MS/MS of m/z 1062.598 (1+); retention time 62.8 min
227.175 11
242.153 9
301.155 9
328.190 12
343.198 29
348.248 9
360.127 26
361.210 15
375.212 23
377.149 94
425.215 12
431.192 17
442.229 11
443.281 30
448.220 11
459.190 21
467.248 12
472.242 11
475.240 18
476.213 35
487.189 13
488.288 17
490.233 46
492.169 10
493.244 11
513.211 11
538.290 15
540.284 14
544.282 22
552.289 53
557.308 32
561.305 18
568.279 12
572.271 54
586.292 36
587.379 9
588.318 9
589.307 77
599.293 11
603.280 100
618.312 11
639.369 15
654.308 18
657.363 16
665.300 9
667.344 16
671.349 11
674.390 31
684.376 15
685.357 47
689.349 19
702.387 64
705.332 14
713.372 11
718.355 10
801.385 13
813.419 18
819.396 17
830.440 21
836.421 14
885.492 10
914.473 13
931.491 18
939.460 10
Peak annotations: y3 +QTL at 361.210, y6 +NDV at 689.349, y7 +F at 836.421, b2 +LL at 227.175, b4 +FN at 488.288, b6 +DV at 702.387, b7 +Q at 830.440, b8 +T at 931.491, y3-H2O at 343.198, y6-H2O at 671.349, y7-NH3 at 819.396, b5-NH3 at 586.292, b6-H2O at 684.376, b6-NH3 at 685.357, b7-NH3 at 813.419, b8-NH3 at 914.473, a6 at 674.390, internal FND at 377.149, internal FNDV at 476.213, internal LFND at 490.233
Top hit: LLFNDVQTL (prob. 0.99)
Modifications: none | Chemical formula: C49H79N11O15 | Matched intensity: 40% | Cleavages seen: 6 of 8 | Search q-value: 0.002 | Protein: Plectin (PLEC, Q15149) | Position in protein: 588-596 | Precursor neutral mass: 1061.591 Da

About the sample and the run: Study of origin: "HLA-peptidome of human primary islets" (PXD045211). In terms of species, the sample is from Homo sapiens. Experimental condition: material: pancreatic islets; clinical group: non-diabetic donor; treatment: none (untreated); extract: HLA class I-bound peptides (W6/32 immunoprecipitation). Protease digestion: not performed. Which instrument? timsTOF SCP.